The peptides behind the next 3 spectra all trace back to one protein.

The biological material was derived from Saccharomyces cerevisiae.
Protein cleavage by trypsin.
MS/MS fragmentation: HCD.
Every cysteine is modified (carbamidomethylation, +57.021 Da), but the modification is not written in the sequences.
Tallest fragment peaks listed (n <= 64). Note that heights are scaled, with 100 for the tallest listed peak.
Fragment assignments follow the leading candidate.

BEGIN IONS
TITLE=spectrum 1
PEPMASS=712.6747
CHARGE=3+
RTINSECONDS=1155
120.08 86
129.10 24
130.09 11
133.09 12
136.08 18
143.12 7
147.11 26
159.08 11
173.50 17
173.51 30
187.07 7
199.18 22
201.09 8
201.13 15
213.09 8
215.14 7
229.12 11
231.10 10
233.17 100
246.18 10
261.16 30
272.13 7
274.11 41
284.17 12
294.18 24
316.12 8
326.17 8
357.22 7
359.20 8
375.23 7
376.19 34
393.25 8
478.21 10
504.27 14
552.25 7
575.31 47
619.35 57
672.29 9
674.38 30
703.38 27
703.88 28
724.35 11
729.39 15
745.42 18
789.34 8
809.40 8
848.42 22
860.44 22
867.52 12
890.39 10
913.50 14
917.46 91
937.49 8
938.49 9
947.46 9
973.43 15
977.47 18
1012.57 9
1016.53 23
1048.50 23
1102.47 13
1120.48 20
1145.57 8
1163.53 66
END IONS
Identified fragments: 147.11 y1; 246.18 y2; 375.23 y3; 504.27 y4; 575.31 y5; 674.38 y6; 745.42 y7; 860.44 y8; 917.46 y9; 1016.53 y10; 1145.57 y11; 159.08 b2; 274.11 b3; 789.34 b9; 890.39 b10; 1120.48 b12; 129.10 y1-H2O; 130.09 y1-NH3; 357.22 y3-H2O; 973.43 b11-H2O; 1102.47 b12-H2O; 272.13 internal VGD
Proposed sequence: TGDLGGSNSTTEVGDAVAEEVK - 99%
Probable co-eluting peptide: FLDAENDPEVFK, charge 2, m/z 712.35; its peaks: 261.16 b2; 294.18 y2; 376.19 b3; 393.25 y3; 619.35 y5; 848.42 y7; 977.47 y8; 1048.50 y9; 1163.53 y10

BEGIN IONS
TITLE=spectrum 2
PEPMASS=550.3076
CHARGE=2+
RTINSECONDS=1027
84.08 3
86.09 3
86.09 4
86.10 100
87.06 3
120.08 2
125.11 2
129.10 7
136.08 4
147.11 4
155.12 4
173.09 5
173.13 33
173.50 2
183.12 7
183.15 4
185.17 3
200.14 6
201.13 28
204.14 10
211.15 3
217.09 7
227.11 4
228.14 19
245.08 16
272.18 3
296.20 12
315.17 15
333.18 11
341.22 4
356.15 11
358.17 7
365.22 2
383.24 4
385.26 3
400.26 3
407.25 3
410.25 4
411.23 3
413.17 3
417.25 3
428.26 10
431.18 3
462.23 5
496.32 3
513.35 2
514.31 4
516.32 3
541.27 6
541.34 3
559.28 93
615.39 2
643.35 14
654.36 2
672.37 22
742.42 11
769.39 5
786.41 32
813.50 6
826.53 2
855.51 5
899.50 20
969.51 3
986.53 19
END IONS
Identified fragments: 147.11 y1; 204.14 y2; 333.18 y3; 462.23 y4; 559.28 y5; 672.37 y6; 786.41 y7; 899.50 y8; 986.53 y9; 201.13 b2; 428.26 b4; 541.34 b5; 129.10 y1-H2O; 315.17 y3-H2O; 541.27 y5-H2O; 654.36 y6-H2O; 769.39 y7-NH3; 969.51 y9-NH3; 183.12 b2-H2O; 296.20 b3-H2O; 410.25 b4-H2O; 411.23 b4-NH3; 173.13 a2; 400.26 a4; 513.35 a5; 183.15 internal LP-CO; 200.14 internal LN-CO; 211.15 internal LP; 227.11 internal PE; 228.14 internal LN; 341.22 internal LNL; 356.15 internal PEE; 413.17 internal PEEG; 84.08 Imm-K-NH3; 86.10 Imm-L/I; 87.06 Imm-N
Proposed sequence: LSLNLPEEGK - 99%
Probable co-eluting peptide: DELVEELPR, charge 2, m/z 550.29; its peaks: 245.08 b2; 272.18 y2; 358.17 b3; 385.26 y3; 514.31 y4; 643.35 y5; 742.42 y6; 855.51 y7

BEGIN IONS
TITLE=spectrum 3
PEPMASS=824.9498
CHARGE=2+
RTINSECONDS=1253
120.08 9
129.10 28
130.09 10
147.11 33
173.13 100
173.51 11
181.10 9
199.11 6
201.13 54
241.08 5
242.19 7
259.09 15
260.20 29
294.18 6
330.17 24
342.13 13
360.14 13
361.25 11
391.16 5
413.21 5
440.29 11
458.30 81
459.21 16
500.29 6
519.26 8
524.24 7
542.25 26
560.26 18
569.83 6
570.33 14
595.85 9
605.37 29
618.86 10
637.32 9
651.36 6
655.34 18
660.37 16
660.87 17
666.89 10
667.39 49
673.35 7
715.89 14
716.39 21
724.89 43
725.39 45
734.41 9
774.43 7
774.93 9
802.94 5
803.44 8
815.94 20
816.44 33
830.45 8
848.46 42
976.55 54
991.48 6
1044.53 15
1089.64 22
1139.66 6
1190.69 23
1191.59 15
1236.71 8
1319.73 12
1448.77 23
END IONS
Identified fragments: 147.11 y1; 260.20 y2; 361.25 y3; 458.30 y4; 605.37 y5; 734.41 y6; 848.46 y7; 976.55 y8; 1089.64 y9; 1190.69 y10; 595.85 y10(2+); 1319.73 y11; 660.37 y11(2+); 1448.77 y12; 724.89 y12(2+); 774.43 y13(2+); 201.13 b2; 330.17 b3; 459.21 b4; 560.26 b5; 673.35 b6; 1044.53 b9; 1191.59 b10; 129.10 y1-H2O; 130.09 y1-NH3; 242.19 y2-H2O; 440.29 y4-H2O; 830.45 y7-H2O; 651.36 y11-H2O(2+); 715.89 y12-H2O(2+); 542.25 b5-H2O; 655.34 b6-H2O; 173.13 a2; 815.94 precursor-H2O(2+); 816.44 precursor-NH3(2+); 181.10 internal PT-H2O; 199.11 internal PT; 241.08 internal EE-H2O; 259.09 internal EE; 342.13 internal EET-H2O; 360.14 internal EET; 391.16 internal NEF; 519.26 internal KNEF; 120.08 Imm-F; 660.87 y11(2+) isotope; 716.39 y12-H2O(2+) isotope; 725.39 y12(2+) isotope; 774.93 y13(2+) isotope
Proposed sequence: TVEETIKNEFPTLK - 99%

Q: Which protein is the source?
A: 3-isopropylmalate dehydrogenase (LEU2, P04173).

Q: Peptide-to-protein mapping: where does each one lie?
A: TVEETIKNEFPTLK (205-218), LSLNLPEEGK (314-323), TGDLGGSNSTTEVGDAVAEEVK (339-360).

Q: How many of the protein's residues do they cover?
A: Covered: 46 of 364 residues = 13%.